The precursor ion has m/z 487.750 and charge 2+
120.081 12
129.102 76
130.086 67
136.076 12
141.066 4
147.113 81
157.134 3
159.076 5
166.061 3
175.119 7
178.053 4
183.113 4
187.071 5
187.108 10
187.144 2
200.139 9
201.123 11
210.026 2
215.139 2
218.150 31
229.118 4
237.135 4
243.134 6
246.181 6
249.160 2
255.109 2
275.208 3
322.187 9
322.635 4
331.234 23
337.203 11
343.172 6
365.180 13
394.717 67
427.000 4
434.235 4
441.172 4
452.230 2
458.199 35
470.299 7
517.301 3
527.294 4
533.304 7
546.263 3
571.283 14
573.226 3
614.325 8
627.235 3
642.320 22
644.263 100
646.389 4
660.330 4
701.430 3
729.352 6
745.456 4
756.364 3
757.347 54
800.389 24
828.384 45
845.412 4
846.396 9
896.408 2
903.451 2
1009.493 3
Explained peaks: {"147.11": "y1+ +K", "218.15": "y2+ +A", "331.23": "y3+ +L", "517.30": "y5+ +AD", "337.20": "y6++ +R", "394.72": "y7++ +D", "903.45": "y8+ +D", "452.23": "y8++", "187.07": "b2+ +AD", "458.20": "b4+ +DR", "644.26": "b6+ +AD", "322.64": "b6++", "757.35": "b7+ +L", "828.38": "b8+ +A", "129.10": "y1-H2O+", "130.09": "y1-NH3+", "200.14": "y2-H2O+", "201.12": "y2-NH3+", "441.17": "b4-NH3+", "627.24": "b6-NH3+", "159.08": "a2+", "729.35": "a7+", "800.39": "a8+", "229.12": "internal DL", "343.17": "internal DRA"}
Suggested sequence: ADDRADLAK, 99%
Monoisotopic mass: 973.4829 Da
Backbone bonds with an ion: 7 of 8
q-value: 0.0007
Neutral mass: 973.485 Da

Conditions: Species sampled: Homo sapiens. Single oocytes lysed in RapiGest, reduced with DTT, alkylated with iodoacetamide, digested with trypsin, desalted on StageTips; label-free LC-MS/MS on a Q Exactive HF. The sample: material: oocyte (single cell); time: germinal vesicle stage; treatment: none (immature). Proteolysis was carried out with trypsin. Instrument: Q Exactive HF (fragmentation by HCD).